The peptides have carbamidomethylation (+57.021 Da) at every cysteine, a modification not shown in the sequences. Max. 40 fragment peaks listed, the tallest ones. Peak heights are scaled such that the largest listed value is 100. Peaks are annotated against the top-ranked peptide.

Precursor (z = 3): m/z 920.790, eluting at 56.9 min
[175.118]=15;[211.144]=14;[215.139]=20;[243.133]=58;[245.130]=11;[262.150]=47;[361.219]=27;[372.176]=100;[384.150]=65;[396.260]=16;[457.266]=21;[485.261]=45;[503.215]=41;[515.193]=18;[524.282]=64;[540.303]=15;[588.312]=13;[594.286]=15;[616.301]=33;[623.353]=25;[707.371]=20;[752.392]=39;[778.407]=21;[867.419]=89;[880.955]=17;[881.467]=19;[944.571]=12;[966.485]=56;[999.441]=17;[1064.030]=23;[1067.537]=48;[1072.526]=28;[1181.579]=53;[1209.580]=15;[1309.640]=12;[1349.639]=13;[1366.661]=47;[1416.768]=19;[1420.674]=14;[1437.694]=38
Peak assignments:
y1	175.118
internal PL	211.144
a2	215.139
b2	243.133
internal IM	245.130
y2	262.150
y3	361.219
b3	372.176
internal PNGD	384.150
a4	457.266
b4	485.261
internal EEIM	503.215
y4	524.282
internal PNGDPL	594.286
b5	616.301
y5	623.353
y6	752.392
y7	867.419
y16++	880.955
y8	966.485
b9	999.441
y9	1067.537
y20++	1072.526
y10	1181.579
b11	1209.580
y11	1309.640
y12-NH3	1349.639
y12	1366.661
y13-NH3	1420.674
y13	1437.694
Best hit: IEEIMPNGDPLLAGQNTVDEVYVSR isolated at M+1
Confidence: high, 90%
Modified residues: none | Theoretical neutral mass: 2758.3484 Da | Matched intensity: 86% | Cleavages seen: 19 of 24 | Species: Homo sapiens | Observed mass: 2759.348 Da (M+1 peak) | Order taken from the database: I1-E2, P6-D9, P10-L11

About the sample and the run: Material from Homo sapiens was analysed. The sample was digested using trypsin. The peptide ions were fragmented by HCD.